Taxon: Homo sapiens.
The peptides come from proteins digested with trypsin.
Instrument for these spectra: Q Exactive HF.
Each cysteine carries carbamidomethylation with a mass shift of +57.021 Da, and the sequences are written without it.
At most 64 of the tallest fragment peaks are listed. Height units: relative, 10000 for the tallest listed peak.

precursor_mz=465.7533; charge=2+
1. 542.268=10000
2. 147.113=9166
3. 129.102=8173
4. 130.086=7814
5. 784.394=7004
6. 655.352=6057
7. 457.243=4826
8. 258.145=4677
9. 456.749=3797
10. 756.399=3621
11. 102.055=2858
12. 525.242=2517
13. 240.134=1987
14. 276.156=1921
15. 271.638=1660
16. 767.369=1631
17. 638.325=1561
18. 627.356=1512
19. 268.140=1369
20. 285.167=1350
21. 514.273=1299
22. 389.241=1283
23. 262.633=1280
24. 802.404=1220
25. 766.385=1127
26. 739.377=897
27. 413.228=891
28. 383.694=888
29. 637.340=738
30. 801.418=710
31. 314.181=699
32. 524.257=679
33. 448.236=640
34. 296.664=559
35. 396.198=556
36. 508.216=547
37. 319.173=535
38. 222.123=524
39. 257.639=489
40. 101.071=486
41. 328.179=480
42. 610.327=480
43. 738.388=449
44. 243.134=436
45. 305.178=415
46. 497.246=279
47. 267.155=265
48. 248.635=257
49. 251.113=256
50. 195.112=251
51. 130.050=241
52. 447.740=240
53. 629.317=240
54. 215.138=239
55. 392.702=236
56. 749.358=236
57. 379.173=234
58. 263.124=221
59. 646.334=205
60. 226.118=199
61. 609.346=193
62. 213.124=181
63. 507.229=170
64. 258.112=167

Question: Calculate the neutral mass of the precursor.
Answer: 929.492 Da, the result of (m/z minus 1.00728) times 2.

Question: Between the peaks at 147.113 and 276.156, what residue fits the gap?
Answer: The separation is 129.043, consistent with glutamate (E) at residue mass 129.043.

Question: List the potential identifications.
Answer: QRQELEK
Probability: 99%

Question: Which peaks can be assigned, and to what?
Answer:
147.113  y1 +K
276.156  y2 +E
389.241  y3 +L
646.334  y5 +QE
285.167  b2 +QR
413.228  b3 +Q
542.268  b4 +E
271.638  b4++
655.352  b5 +L
328.179  b5++
784.394  b6 +E
392.702  b6++
129.102  y1-H2O
130.086  y1-NH3
258.145  y2-H2O
629.317  y5-NH3
267.155  b2-H2O
268.140  b2-NH3
396.198  b3-NH3
524.257  b4-H2O
525.242  b4-NH3
262.633  b4-H2O++
263.124  b4-NH3++
637.340  b5-H2O
638.325  b5-NH3
319.173  b5-H2O++
766.385  b6-H2O
767.369  b6-NH3
383.694  b6-H2O++
101.071  a1
514.273  a4
627.356  a5
756.399  a6
456.749  p-H2O++
457.243  p-NH3++
215.138  EL-CO internal
243.134  EL internal
102.055  immonium E